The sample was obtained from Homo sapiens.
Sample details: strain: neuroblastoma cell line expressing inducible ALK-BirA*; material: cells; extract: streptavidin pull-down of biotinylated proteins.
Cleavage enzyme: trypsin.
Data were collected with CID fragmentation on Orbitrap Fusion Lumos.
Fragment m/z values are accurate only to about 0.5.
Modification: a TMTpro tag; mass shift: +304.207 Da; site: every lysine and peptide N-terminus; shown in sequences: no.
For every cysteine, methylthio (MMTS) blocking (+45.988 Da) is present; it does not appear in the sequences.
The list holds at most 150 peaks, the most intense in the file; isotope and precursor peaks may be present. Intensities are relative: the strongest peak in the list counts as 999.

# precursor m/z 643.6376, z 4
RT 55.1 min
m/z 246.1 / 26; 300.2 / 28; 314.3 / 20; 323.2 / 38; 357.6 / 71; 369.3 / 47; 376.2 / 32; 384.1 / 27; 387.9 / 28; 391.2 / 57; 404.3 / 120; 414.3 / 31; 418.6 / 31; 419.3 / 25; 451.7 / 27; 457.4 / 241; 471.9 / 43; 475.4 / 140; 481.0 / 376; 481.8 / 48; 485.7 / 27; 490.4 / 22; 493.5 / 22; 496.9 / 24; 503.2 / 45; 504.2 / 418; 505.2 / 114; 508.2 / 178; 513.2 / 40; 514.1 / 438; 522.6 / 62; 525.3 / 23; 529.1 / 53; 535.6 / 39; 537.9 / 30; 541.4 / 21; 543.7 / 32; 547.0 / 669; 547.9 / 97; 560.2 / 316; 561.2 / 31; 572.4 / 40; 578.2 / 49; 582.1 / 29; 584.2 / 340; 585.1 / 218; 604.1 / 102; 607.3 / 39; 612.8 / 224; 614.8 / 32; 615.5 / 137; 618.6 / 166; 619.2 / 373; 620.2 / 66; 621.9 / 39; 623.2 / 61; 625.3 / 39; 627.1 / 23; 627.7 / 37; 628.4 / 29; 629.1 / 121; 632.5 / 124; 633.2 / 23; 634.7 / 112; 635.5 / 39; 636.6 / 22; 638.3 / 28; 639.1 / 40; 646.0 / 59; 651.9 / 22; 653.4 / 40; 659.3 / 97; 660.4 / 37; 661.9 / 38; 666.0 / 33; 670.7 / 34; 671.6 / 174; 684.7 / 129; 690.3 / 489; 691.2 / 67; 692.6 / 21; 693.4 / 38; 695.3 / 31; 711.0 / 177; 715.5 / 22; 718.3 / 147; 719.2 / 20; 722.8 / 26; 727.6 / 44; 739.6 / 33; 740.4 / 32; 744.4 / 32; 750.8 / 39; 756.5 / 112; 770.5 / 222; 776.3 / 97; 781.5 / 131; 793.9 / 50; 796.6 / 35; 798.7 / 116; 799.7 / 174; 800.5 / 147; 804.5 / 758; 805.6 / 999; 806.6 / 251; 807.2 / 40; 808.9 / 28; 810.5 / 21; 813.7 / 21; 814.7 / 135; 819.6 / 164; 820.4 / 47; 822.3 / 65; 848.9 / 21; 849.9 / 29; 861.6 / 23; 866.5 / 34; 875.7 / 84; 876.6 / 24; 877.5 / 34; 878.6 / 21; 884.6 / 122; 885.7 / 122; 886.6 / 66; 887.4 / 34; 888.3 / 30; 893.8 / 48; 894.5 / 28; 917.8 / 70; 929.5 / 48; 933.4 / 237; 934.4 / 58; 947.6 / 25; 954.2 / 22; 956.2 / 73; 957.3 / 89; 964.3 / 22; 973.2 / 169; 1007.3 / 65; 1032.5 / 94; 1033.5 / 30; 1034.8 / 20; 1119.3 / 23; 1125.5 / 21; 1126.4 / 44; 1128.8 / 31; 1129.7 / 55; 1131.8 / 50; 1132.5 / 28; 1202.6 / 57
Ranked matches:
1. KKAEAVVNTVDISER (confidence 99%)
PTMs: only the fixed ones
Precursor error: -0.0 ppm
Intensity explained: 21%
Bonds covered: 7 of 14
Species: Homo sapiens
Peaks accounted for: y3 +SER at 391.2; y4 +I at 504.2; y5 +D at 619.2; y6 +V at 718.3; y8 +NT at 933.4; y9 +V at 1032.5; y11 +AV at 1202.6; b6 2+ at 770.5; b7 3+ +V at 547.0; b11 3+ at 690.3; y4 isotope at 505.2; y5 isotope at 620.2; y6 isotope at 719.2; y8 isotope at 934.4; y9 isotope at 1033.5